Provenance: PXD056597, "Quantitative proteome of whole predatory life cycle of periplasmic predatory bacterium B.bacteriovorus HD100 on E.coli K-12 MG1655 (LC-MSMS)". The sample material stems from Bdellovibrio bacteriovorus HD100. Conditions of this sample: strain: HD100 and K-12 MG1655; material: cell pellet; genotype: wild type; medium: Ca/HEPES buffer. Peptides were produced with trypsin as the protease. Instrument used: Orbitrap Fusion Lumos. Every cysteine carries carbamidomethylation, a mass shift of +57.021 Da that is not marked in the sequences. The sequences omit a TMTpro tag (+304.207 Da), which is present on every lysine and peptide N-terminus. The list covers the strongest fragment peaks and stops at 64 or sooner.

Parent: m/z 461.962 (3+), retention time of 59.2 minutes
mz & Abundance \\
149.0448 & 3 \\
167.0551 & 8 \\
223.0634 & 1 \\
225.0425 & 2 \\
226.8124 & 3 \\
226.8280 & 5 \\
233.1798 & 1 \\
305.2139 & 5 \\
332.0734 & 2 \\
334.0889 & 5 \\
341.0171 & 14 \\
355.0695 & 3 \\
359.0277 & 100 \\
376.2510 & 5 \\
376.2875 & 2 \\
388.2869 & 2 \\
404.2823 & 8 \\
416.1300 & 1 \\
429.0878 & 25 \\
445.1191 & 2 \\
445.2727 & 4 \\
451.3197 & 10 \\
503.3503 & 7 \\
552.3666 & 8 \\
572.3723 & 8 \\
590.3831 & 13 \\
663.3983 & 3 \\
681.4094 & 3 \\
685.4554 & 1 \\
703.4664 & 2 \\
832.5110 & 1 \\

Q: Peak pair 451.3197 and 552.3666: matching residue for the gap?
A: The spacing comes out at 101.0469. That corresponds to threonine (T), residue mass 101.0477.

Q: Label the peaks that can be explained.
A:
  451.3197 y1 +K
  552.3666 y2 +T
  681.4094 y3 +E
  404.2823 b1 +V
  503.3503 b2 +V
  590.3831 b3 +S
  703.4664 b4 +I
  832.5110 b5 +E
  663.3983 y3-H2O
  572.3723 b3-H2O
  685.4554 b4-H2O
  376.2875 a1
  305.2139 intact tag

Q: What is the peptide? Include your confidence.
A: VVSIETK (0.99)

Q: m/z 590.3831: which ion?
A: The m/z 590.3831 peak is b3, meaning the first 3 residues (VVS), charge 1+.